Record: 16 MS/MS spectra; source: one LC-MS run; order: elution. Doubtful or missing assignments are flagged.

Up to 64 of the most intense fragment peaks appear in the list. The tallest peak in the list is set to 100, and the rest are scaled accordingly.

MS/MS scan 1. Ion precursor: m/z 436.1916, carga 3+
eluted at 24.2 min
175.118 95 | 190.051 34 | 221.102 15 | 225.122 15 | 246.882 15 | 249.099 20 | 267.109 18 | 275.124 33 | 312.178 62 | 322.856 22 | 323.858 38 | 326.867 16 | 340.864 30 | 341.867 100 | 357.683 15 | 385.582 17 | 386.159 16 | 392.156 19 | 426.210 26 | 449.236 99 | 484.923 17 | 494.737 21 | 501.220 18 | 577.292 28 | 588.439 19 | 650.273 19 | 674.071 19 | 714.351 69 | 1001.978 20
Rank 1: [+42.0106]-M[+15.9949]EHHHQHHR
Chance of being right: 0.99
Peaks accounted for:
  175.12 y1
  190.05 b1
  225.12 y3²⁺
  249.10 internal EH-H2O
  267.11 internal EH
  275.12 internal HH
  312.18 y2
  357.68 y5²⁺
  392.16 b3-CH4SO
  426.21 y6²⁺
  449.24 y3
  494.74 y7²⁺
  577.29 y4
  714.35 y5

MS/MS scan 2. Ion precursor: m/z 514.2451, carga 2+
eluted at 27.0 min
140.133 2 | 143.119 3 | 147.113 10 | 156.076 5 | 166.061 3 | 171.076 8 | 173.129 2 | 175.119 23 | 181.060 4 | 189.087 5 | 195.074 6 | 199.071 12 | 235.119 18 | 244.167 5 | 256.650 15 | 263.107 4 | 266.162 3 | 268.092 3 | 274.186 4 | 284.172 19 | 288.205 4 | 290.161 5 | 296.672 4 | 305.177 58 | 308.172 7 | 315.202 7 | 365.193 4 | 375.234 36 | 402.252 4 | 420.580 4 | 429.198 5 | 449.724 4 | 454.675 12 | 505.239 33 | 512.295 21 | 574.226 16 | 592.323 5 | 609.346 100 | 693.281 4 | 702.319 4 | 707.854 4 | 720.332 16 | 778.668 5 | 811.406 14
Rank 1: ESSDPHSLR
Chance of being right: 0.98
Peaks accounted for:
  175.12 y1
  189.09 a2
  199.07 b2-H2O
  235.12 internal PH
  256.65 y4²⁺
  288.21 y2
  305.18 y5²⁺
  375.23 y3
  449.72 y8²⁺
  505.24 p-H2O²⁺
  512.30 y4
  592.32 y5-NH3
  609.35 y5
  811.41 y7

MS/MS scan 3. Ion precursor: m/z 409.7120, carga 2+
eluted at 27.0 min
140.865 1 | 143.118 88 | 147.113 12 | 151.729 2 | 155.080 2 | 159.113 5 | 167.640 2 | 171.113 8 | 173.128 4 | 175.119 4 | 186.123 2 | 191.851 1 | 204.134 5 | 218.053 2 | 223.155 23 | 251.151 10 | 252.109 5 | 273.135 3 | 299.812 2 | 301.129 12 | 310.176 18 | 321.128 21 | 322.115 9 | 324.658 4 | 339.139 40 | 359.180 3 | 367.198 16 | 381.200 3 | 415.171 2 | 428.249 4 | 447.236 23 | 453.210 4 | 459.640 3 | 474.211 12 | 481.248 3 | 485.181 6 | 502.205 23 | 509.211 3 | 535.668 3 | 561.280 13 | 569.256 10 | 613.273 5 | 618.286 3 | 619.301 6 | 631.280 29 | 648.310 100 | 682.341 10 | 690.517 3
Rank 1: GLSNHYK
Chance of being right: 0.95
Peaks accounted for:
  143.12 a2
  147.11 y1
  171.11 b2
  252.11 internal NH
  273.14 internal HY-CO
  301.13 internal HY
  310.18 y2
  321.13 internal SNH-H2O
  324.66 y5²⁺
  339.14 internal SNH
  381.20 y6²⁺
  415.17 internal NHY
  447.24 y3
  502.21 internal SNHY
  561.28 y4
  631.28 y5-NH3
  648.31 y5
Apparently also in the isolation window: HISDYGK/2 at m/z 410.20, with y2 204.13, b2 251.15, y3 367.20, b4 453.21, y5 569.26, y6 682.34

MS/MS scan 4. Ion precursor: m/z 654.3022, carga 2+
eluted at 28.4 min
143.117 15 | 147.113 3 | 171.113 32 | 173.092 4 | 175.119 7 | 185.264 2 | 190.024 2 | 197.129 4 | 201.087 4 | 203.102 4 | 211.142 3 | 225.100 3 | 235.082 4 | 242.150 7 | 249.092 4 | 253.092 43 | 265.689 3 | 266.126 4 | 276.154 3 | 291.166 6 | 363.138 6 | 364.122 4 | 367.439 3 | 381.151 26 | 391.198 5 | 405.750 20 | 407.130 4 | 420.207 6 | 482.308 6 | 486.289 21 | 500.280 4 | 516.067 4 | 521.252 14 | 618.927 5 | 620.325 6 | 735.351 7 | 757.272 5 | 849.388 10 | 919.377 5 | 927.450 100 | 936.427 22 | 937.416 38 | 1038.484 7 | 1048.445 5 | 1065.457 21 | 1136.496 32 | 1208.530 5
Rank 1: DHQPNESPVER
Chance of being right: 0.90
Peaks accounted for:
  175.12 y1
  225.10 a2
  235.08 b2-H2O
  253.09 b2
  363.14 b3-H2O
  364.12 b3-NH3
  381.15 b3
  500.28 y4
  927.45 y8
  1038.48 y9-NH3
Apparently also in the isolation window: VAAESNDVTEGSK/2 at m/z 653.81, with y1 147.11, b2 171.11, b3 242.15, y3 291.17, y4 420.21, y5 521.25, y6 620.33, y7 735.35, y8 849.39, y9 936.43, y11 1136.50

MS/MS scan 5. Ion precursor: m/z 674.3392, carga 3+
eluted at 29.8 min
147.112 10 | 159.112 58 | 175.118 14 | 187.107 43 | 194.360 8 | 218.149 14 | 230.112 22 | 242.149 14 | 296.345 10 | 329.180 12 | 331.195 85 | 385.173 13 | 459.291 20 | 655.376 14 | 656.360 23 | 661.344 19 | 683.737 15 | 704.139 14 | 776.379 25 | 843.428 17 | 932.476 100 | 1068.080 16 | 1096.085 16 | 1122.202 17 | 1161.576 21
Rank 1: unknown

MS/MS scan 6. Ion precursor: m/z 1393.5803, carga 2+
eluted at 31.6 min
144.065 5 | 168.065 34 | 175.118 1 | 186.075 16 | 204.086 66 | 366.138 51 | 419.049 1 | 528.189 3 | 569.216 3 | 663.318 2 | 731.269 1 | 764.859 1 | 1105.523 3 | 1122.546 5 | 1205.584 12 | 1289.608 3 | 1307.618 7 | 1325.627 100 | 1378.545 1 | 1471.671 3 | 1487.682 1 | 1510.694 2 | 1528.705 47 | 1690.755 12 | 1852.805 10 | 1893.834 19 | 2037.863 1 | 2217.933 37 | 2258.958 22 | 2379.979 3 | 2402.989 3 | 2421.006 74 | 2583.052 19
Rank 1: no peptide assigned

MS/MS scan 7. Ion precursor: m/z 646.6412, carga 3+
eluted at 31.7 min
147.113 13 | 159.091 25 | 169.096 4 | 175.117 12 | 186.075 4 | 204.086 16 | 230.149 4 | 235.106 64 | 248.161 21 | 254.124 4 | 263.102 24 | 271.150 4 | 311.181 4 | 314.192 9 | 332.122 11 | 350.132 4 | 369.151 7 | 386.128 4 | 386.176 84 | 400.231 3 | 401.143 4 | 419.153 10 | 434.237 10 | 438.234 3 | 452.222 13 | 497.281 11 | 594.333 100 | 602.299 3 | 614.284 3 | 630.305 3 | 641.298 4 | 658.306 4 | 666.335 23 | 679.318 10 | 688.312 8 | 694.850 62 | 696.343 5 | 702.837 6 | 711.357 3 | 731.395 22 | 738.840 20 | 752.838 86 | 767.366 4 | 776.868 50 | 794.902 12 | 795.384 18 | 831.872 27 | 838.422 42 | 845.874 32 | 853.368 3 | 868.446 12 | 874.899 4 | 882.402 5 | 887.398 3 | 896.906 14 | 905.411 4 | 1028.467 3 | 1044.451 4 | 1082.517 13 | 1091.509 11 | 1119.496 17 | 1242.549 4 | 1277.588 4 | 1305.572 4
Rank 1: NRDPGRPTSSYSGEWTK
Chance of being right: 0.98
Peaks accounted for:
  147.11 y1
  159.09 imm W
  230.15 y2-H2O
  248.16 y2
  254.12 b2-NH3
  271.15 b2
  311.18 internal PGR
  369.15 b3-NH3
  386.18 b3
  434.24 y3
  602.30 y5-H2O
  679.32 b6-NH3
  688.31 b13²⁺
  696.34 b6
  752.84 b14²⁺
  776.87 y14²⁺
  845.87 b15²⁺
  853.37 y7-NH3
  887.40 b16-H2O²⁺
  1044.45 y9
  1242.55 y11

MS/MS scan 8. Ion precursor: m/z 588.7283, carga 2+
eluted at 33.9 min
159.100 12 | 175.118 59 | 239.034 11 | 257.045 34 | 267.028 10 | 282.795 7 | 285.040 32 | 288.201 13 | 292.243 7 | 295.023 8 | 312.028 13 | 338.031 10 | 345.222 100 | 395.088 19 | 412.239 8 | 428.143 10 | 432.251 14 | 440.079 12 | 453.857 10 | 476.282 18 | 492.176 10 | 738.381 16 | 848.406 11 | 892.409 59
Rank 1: none found

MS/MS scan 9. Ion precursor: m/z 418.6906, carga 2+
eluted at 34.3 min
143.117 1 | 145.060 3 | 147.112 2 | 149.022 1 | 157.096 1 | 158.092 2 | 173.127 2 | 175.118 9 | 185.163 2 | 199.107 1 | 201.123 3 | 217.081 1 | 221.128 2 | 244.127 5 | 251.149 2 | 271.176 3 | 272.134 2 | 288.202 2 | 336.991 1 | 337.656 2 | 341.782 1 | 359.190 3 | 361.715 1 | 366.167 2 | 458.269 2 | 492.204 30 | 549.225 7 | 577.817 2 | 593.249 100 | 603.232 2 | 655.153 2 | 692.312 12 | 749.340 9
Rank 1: VGSTDDSR
Chance of being right: 0.25
Peaks accounted for:
  145.06 internal GS
  157.10 b2
  158.09 y1-NH3
  175.12 y1
  217.08 internal TD
  244.13 b3
  492.20 y4
  593.25 y5

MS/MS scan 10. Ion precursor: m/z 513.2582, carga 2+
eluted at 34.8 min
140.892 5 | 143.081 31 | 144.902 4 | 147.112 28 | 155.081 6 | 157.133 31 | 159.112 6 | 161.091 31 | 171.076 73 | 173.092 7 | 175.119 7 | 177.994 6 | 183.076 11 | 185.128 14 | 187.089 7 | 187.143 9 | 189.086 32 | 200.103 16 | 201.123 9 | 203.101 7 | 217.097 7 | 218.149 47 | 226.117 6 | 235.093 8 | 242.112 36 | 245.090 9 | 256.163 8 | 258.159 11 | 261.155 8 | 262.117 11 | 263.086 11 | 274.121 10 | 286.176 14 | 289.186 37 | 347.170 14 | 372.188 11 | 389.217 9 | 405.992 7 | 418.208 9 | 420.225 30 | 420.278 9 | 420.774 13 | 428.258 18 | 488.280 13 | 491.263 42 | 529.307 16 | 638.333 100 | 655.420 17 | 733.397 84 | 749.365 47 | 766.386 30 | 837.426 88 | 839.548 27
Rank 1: no confident match

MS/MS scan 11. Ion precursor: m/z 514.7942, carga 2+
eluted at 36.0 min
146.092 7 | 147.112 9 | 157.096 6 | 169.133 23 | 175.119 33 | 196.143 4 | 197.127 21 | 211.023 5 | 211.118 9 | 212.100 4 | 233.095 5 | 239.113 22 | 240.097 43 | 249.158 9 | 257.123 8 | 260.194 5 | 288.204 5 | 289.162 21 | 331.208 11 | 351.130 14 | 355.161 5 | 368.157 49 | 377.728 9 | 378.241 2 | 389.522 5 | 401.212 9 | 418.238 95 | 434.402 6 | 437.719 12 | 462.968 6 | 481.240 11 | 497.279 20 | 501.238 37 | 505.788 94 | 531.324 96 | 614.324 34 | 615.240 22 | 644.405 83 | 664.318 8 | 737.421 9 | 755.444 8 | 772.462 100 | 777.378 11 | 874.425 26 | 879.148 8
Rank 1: QQQLLSGVR
Chance of being right: 0.95
Peaks accounted for:
  157.10 internal GV
  175.12 y1
  239.11 b2-H2O
  240.10 b2-NH3
  257.12 b2
  331.21 y3
  368.16 b3-NH3
  377.73 y7-H2O²⁺
  401.21 y4-NH3
  418.24 y4
  481.24 b4-NH3
  505.79 p-H2O²⁺
  531.32 y5
  644.41 y6
  755.44 y7-NH3
  772.46 y7

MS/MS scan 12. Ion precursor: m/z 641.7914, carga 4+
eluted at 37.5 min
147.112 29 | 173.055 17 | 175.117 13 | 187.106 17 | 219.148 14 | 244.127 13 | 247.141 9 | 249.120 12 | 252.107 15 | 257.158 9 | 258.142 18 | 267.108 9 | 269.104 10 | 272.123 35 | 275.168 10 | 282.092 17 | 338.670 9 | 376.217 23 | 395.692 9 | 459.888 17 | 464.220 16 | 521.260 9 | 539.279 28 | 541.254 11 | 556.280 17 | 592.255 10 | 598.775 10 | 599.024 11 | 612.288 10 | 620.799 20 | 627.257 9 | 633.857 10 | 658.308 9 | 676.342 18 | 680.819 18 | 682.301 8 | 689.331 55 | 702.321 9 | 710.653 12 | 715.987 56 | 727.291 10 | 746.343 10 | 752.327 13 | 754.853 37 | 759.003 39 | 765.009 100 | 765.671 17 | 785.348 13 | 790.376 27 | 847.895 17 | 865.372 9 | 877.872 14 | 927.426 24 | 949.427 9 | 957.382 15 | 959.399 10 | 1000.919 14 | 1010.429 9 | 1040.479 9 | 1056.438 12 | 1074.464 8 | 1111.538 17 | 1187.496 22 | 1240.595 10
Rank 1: unknown

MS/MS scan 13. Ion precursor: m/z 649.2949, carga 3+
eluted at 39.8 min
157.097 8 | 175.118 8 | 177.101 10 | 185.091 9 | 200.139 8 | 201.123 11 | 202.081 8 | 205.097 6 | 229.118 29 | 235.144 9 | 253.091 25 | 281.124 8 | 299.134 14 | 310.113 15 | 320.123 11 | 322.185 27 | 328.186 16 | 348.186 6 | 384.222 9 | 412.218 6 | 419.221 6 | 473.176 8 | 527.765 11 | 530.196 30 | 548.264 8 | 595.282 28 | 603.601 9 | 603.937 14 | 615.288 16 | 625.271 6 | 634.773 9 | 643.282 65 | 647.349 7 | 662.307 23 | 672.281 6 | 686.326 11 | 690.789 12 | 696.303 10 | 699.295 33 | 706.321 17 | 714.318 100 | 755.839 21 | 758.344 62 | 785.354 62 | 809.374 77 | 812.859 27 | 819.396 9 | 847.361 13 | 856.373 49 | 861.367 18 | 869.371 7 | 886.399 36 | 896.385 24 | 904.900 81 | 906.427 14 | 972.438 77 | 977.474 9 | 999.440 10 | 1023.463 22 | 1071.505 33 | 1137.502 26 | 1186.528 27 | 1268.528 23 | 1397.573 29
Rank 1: unidentified

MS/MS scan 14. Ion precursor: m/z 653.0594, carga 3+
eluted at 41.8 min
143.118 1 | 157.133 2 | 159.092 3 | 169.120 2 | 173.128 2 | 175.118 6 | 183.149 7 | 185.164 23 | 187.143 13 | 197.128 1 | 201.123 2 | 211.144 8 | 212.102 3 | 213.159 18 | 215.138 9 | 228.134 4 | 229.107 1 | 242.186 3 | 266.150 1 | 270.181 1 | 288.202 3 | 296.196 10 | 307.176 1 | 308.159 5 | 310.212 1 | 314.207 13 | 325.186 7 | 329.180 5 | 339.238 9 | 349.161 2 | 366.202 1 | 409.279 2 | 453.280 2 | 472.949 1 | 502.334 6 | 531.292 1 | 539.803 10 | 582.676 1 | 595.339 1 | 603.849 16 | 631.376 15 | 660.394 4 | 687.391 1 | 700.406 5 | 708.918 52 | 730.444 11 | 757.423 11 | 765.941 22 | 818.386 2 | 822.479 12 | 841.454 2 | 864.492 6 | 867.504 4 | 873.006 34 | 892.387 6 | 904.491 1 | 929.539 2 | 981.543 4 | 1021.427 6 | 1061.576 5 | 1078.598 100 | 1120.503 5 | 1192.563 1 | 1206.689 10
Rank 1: VLTLNPLKPNHVETLLR
Chance of being right: 0.99
Peaks accounted for:
  175.12 y1
  183.15 internal PL-CO
  185.16 a2
  187.14 internal LT-CO
  197.13 internal LT-H2O
  211.14 internal PL
  212.10 internal NP
  213.16 b2
  215.14 internal LT
  228.13 internal LN
  242.19 internal LK
  288.20 y2
  296.20 b3-H2O
  314.21 b3
  325.19 internal LNP
  329.18 internal TLN
  339.24 internal PLK
  349.16 internal PNH
  409.28 b4-H2O
  453.28 internal NPLK
  502.33 y4
  531.29 y9-NH3²⁺
  539.80 y9²⁺
  595.34 y10-NH3²⁺
  603.85 y10²⁺
  631.38 y5
  660.39 y11²⁺
  687.39 internal PLKPNH
  700.41 y12-NH3²⁺
  708.92 y12²⁺
  730.44 y6
  757.42 y13-NH3²⁺
  765.94 y13²⁺
  822.48 y14²⁺
  864.49 y15-NH3²⁺
  867.50 y7
  873.01 y15²⁺
  929.54 y16²⁺
  981.54 y8
  1061.58 y9-NH3
  1078.60 y9
  1206.69 y10

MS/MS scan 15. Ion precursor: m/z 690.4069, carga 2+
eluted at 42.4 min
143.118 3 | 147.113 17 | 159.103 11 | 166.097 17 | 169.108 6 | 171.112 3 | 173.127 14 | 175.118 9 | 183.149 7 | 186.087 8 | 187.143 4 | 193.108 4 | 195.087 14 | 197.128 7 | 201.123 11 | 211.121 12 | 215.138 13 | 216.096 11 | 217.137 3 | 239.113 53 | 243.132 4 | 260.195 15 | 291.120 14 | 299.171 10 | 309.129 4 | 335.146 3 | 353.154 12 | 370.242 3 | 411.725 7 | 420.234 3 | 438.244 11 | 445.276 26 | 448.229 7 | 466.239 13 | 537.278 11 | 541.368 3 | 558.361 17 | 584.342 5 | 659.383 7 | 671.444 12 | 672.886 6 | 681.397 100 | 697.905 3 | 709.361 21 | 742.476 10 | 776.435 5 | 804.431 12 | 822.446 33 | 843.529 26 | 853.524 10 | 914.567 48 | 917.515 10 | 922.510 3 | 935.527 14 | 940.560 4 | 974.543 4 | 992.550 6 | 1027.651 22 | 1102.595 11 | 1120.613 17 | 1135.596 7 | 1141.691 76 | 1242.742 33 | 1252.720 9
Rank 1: HTNIATALLGQIK
Chance of being right: 0.99
Peaks accounted for:
  143.12 internal LG-CO
  147.11 y1
  171.11 internal LG
  186.09 internal GQ
  211.12 a2
  216.10 internal TN
  239.11 b2
  260.20 y2
  299.17 internal NIA
  335.15 b3-H2O
  353.15 b3
  370.24 y3-H2O
  411.73 b8²⁺
  438.24 a4
  445.28 y4
  448.23 b4-H2O
  466.24 b4
  537.28 b5
  558.36 y5
  671.44 y6
  681.40 p-H2O²⁺
  709.36 b7
  742.48 y7
  804.43 b8-H2O
  822.45 b8
  843.53 y8
  914.57 y9
  917.52 b9-H2O
  935.53 b9
  974.54 b10-H2O
  992.55 b10
  1027.65 y10
  1102.60 b11-H2O
  1120.61 b11
  1141.69 y11
  1242.74 y12

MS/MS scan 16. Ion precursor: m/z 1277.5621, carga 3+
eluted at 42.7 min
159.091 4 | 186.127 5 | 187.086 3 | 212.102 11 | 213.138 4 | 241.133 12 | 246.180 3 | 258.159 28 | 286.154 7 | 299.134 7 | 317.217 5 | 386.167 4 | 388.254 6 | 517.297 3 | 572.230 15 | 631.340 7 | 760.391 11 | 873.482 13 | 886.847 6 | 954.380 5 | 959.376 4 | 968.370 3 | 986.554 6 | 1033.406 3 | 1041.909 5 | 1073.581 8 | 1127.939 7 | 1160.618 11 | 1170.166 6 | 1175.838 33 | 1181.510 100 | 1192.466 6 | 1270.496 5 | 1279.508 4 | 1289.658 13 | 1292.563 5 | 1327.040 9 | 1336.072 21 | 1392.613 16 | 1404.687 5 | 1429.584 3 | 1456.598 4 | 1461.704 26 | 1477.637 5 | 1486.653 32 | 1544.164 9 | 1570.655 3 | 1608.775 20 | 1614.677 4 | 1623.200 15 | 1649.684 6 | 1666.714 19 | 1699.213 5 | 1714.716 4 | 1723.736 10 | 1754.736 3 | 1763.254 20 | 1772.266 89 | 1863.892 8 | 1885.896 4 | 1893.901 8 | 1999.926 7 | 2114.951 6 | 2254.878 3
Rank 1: no reliable match

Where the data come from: This sample is of Arabidopsis thaliana origin. Digestion: trypsin.